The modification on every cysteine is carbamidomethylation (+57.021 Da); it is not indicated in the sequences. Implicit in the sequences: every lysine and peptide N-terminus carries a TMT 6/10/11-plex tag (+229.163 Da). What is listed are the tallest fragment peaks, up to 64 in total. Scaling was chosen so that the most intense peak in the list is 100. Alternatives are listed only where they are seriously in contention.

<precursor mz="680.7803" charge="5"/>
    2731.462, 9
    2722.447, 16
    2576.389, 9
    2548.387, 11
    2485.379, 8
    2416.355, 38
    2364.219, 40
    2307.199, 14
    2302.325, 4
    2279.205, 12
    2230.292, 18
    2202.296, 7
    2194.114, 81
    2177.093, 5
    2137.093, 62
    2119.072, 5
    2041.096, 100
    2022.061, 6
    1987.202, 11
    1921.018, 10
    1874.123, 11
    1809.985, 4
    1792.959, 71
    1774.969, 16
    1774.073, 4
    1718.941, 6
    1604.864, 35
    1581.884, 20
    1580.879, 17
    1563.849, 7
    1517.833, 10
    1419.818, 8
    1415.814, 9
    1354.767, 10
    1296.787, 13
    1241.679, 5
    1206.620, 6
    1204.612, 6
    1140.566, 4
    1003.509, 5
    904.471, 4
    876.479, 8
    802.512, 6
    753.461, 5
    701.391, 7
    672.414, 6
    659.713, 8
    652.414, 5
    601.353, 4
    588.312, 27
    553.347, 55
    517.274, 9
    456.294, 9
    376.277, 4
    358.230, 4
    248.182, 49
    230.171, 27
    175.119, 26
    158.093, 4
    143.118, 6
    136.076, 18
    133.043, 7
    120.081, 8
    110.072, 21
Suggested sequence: VTLEYRPVIDKTLNEADCATVPPAIR
Confidence in the match: good, 90%
Mods: only the fixed ones
Molecular formula: C145[13C]8H253N37[15N]2O45S
Calculated mass: 3398.8638 Da
Precursor mass error: +0.4 ppm
Matched intensity: 30%
Backbone bonds with an ion: 12 of 25
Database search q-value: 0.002
Protein match: Succinate dehydrogenase [ubiquinone] flavoprotein subunit, mitochondrial (SDHA, P31040)
Position in protein: 637-662
Taxon: Homo sapiens
Order taken from the database: V1-E4, Y5-D10, K11-T12, N14-E15, A16-D17, P23-I25
Ions assigned: 553.35 is y5 | 2416.36 is b17 | 1604.86 is b25-NH3++ | 230.17 is intact tag | 175.12 is y1 | 2230.29 is b15 | 136.08 is immonium Y | 1987.20 is b13 | 2548.39 is y21-NH3 | 1874.12 is b12 | 2731.46 is b20-NH3 | 456.29 is y4 | 2576.39 is b18 | 1415.81 is b10 | 133.04 is immonium C(cam) | 2202.30 is a15 | 672.41 is b4 | 652.41 is y6 | 753.46 is y7 | 158.09 is y1-NH3

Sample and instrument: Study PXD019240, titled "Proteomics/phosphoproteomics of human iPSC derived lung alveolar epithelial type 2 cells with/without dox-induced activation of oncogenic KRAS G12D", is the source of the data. Taxon: Homo sapiens. Sample conditions: strain: iPSC line with NKX2-1 GFP and SFTPC tdTomato reporters; material: iPSC-derived alveolar epithelial type 2 cells; genotype: doxycycline-inducible KRAS G12D in AAVS1; extract: whole proteome; tmt mix: doxycycline vs vehicle. Protein digestion was performed with trypsin. MS used: Q Exactive HF-X. The software merged each recognised isotope cluster into one peak at charge 1.